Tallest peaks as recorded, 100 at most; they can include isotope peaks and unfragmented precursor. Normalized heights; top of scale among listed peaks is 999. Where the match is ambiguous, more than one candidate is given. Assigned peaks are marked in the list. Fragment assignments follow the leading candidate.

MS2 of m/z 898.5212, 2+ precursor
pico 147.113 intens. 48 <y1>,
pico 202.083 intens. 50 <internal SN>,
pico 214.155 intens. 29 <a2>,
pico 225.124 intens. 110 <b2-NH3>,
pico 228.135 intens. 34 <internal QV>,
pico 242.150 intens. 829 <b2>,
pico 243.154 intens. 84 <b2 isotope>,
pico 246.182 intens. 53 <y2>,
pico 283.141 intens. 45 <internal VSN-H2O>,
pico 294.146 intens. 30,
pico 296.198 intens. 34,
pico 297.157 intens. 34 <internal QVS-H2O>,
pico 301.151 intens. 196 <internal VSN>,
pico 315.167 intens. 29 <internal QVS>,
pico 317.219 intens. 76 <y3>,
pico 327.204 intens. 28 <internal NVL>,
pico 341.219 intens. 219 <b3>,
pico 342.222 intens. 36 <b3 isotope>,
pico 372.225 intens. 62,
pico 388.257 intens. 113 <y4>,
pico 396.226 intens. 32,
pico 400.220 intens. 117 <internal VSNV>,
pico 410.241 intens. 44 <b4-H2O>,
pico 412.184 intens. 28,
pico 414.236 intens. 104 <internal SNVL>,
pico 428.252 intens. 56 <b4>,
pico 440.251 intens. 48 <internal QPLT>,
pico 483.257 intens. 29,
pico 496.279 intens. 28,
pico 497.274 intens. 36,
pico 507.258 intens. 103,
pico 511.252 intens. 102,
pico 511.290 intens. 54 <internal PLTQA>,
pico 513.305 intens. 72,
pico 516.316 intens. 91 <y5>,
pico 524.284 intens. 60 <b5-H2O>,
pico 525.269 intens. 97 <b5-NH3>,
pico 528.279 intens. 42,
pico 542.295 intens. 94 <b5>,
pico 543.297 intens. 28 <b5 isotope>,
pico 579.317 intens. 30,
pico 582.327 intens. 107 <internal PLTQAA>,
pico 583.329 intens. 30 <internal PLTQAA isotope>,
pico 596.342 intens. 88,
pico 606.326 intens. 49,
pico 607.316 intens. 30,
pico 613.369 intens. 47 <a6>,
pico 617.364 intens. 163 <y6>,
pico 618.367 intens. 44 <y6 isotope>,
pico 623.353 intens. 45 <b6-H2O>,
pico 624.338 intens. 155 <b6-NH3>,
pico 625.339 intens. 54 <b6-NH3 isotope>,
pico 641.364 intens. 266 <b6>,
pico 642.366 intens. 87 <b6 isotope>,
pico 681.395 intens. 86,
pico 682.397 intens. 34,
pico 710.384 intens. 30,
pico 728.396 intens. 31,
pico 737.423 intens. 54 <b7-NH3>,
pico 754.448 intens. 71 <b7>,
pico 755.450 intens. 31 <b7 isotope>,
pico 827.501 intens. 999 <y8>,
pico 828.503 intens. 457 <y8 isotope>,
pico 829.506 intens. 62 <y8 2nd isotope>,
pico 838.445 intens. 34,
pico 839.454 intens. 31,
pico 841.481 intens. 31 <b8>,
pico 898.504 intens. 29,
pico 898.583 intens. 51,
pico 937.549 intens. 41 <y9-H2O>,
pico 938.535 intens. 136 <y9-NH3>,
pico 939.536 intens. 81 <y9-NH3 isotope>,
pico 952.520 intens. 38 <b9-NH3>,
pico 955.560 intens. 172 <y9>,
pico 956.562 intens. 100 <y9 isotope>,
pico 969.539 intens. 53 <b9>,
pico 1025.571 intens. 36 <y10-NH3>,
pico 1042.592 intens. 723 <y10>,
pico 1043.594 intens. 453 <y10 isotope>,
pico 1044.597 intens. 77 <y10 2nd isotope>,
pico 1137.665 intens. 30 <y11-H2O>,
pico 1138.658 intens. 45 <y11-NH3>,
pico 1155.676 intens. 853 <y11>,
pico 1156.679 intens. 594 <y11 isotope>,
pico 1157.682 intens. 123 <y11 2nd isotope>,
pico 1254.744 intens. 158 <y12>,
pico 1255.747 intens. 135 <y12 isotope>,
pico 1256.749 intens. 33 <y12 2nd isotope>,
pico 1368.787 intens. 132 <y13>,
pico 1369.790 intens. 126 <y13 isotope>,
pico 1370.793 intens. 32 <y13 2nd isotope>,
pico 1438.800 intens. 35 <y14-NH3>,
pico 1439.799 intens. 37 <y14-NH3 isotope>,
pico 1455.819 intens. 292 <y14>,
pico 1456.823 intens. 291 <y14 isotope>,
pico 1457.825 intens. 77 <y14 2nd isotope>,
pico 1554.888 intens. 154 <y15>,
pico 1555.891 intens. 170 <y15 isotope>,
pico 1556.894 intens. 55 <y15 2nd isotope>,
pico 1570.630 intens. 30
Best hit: LQVSNVLSQPLTQAAVK (prob. 99%)
Monoisotopic mass: 1795.0203 Da; Bond coverage: 14 of 16; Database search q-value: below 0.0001; Organism: Cricetulus griseus

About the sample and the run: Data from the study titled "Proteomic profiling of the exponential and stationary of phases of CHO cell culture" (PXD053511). Species: Cricetulus griseus. Conditions of this sample: strain: CHO-K1GS (non-antibody producing); material: cell pellet; medium: CD FortiCHO with 4 mM L-glutamine; treatment: cycloheximide before harvest; dose: 100 µg/ml for 5 min; time: 96 h (exponential phase). Enzyme used for proteolysis: trypsin. How were the spectra acquired? On Orbitrap Eclipse, using HCD.